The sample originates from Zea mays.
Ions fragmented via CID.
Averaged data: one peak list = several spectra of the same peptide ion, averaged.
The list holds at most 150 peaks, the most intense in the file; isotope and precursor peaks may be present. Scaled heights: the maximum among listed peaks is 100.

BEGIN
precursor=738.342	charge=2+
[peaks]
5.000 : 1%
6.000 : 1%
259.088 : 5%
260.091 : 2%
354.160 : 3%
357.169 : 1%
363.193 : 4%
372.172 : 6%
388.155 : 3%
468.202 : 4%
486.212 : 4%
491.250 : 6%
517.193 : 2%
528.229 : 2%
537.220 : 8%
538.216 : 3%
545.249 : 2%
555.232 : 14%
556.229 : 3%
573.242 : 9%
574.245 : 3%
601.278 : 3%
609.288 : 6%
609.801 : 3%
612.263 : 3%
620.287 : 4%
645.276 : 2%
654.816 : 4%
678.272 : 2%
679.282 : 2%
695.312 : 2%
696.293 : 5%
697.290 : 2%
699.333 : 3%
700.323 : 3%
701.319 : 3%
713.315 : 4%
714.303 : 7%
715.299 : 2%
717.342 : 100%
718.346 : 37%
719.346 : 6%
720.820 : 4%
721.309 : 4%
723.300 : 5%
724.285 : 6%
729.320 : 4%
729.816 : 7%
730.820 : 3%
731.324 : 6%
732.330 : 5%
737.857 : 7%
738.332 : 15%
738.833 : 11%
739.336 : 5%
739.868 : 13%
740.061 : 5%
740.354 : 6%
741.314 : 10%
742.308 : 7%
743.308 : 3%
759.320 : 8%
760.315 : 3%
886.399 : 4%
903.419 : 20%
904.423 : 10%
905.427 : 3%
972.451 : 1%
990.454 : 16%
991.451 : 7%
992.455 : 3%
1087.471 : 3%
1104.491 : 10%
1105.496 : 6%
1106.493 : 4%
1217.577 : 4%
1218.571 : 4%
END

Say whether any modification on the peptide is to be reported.
No, nothing to report.

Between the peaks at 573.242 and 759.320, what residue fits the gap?
The observed gap, 186.078, agrees with the residue mass of tryptophan (W), 186.079.

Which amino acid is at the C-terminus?
R, that is, arginine.

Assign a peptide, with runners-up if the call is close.
EELNSWPEQSTR (99%)

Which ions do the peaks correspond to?
363.193: y3+
491.250: y4+
620.287: y5+
717.342: y6+
903.419: y7+
990.454: y8+
1104.491: y9+
1217.577: y10+
609.288: y10++
259.088: b2+
372.172: b3+
486.212: b4+
573.242: b5+
759.320: b6+
699.333: y6-H2O+
886.399: y7-NH3+
1087.471: y9-NH3+
354.160: b3-H2O+
468.202: b4-H2O+
555.232: b5-H2O+
741.314: b6-H2O+
545.249: a5+
731.324: a6+
729.320: precursor-H2O++
729.816: precursor-NH3++
738.332: precursor++
357.169: internal-ELN
388.155: internal-NSW
260.091: b2+ isotope
556.229: b5-H2O+ isotope
574.245: b5+ isotope
609.801: y10++ isotope
718.346: y6+ isotope
719.346: y6+ 2nd isotope
732.330: a6+ isotope
738.833: precursor++ isotope
739.336: precursor++ 2nd isotope
742.308: b6-H2O+ isotope
743.308: b6-H2O+ 2nd isotope
760.315: b6+ isotope
904.423: y7+ isotope
905.427: y7+ 2nd isotope
991.451: y8+ isotope
992.455: y8+ 2nd isotope
1105.496: y9+ isotope
1106.493: y9+ 2nd isotope
1218.571: y10+ isotope

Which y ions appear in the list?
y3, y4, y5, y6, y7, y8, y9 and y10.

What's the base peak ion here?
m/z 717.342 is due to y6+, that is, the last 6 residues (PEQSTR), charge 1+.

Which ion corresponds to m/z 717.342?
For m/z 717.342, the assignment is y6+: the last 6 residues (PEQSTR), charge 1+.